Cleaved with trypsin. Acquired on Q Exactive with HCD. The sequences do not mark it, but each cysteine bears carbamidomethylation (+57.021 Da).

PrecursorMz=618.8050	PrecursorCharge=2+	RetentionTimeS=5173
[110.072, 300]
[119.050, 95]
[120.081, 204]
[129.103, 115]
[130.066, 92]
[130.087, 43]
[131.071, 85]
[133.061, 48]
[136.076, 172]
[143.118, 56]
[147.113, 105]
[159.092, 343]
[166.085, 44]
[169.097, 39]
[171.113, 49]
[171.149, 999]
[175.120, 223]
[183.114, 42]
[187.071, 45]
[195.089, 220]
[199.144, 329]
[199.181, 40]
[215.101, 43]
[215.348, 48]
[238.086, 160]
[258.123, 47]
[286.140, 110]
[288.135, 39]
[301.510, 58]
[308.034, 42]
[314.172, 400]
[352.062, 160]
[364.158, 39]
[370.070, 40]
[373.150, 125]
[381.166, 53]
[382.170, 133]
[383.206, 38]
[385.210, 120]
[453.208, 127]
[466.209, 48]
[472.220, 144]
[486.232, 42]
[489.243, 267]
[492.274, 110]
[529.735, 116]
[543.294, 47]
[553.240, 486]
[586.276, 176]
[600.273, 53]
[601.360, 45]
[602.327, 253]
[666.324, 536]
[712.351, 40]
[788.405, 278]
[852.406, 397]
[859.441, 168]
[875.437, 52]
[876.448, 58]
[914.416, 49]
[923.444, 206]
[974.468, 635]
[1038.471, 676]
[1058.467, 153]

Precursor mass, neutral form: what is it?
1235.595 Da, where the mass equals 2 times (m/z − 1.00728).

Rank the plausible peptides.
VVDAWISM[Oxidation]GSR
Estimated confidence: very high, 99%

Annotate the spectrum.
175.120	y1
466.209	y4
553.240	y5
666.324	y6
852.406	y7
923.444	y8
1038.471	y9
199.144	b2
314.172	b3
385.210	b4
489.243	y5-64
602.327	y6-64
788.405	y7-64
859.441	y8-64
974.468	y9-64
171.149	a2
187.071	internal-DA
258.123	internal-AW
286.140	internal-VDA
373.150	internal-DAW
472.220	internal-VDAW
159.092	Imm-W

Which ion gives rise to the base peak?
The peak at m/z 171.149 belongs to a2, i.e. the first 2 residues (VV), charge 1+, minus CO.